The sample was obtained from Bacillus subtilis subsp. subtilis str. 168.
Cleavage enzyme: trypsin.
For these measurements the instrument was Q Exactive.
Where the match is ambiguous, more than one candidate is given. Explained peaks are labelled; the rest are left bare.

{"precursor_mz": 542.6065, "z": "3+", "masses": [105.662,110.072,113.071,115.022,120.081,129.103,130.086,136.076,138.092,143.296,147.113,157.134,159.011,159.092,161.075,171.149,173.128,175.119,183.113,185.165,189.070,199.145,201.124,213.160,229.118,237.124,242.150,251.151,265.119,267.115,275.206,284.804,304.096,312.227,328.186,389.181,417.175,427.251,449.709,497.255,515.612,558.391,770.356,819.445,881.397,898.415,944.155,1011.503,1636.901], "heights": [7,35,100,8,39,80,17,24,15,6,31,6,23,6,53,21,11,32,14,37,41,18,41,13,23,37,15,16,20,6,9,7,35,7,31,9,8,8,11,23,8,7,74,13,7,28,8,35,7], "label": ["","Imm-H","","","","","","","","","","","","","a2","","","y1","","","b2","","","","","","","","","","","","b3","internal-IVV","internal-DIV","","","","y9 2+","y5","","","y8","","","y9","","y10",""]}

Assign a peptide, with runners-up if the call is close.
GMDIVVLQGSEAGGHR
Probability: 0.99

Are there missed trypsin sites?
Missed sites: 0.

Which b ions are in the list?
b2 and b3.

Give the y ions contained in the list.
y1, y5, y8, y9 and y10.